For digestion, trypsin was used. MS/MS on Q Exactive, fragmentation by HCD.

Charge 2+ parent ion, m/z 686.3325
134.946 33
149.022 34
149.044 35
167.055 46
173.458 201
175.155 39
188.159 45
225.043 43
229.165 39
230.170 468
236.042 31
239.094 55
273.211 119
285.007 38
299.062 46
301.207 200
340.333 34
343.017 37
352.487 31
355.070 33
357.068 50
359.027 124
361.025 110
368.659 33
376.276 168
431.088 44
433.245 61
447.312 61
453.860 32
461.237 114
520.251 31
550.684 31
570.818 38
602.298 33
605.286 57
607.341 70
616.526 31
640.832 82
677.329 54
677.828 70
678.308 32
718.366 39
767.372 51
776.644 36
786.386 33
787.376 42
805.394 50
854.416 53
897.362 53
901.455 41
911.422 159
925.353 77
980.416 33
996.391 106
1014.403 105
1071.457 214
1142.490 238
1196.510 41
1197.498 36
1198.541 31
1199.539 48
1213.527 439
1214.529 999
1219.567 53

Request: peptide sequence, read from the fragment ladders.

Given a precursor m/z of 686.3325 and a charge of 2+, the neutral mass equals 1370.650 Da.

The y ions, taken from the C-terminus, build up from water plus a proton (19.018):
y1 376.276: +357.258 = K(+229.16)
y2 447.312: +71.036 = A
y3 607.341: +160.029 = C(+57.02)
y4 767.372: +160.031 = C(+57.02)
y5 854.416: +87.044 = S
y6 911.422: +57.006 = G
y7 1071.457: +160.035 = C(+57.02)
Intact peptide (MH+) less the final y ion: 300.20 = A with the terminal +229.16

b series, read from the N-terminus, starting from a proton (1.007):
b1 301.207: +300.200 = A with the terminal +229.16
b2 461.237: +160.030 = C(+57.02)
b4 605.286: +144.049 = a gap consistent with G + S
b6 925.353: +320.067 = possibly C(+57.02) + C(+57.02)
b7 996.391: +71.038 = A
Gap from the last b ion to MH+ - H2O: 357.26 = K(+229.16)

[TMT6plex]-AC[Carbamidomethyl]GSC[Carbamidomethyl]C[Carbamidomethyl]AK[TMT6plex] matches; calculated mass 1370.651 Da.

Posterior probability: 0.99
Peak assignments: tag ion (230.170), a1 (273.211), b1 (301.207), y1 (376.276), a2 (433.245), y2 (447.312), b2 (461.237), b4 (605.286), y3 (607.341), precursor-H2O++ (677.329), precursor-H2O++ isotope (677.828), y4 (767.372), y5 (854.416), a6 (897.362), y6 (911.422), b6 (925.353), b7 (996.391), y7 (1071.457)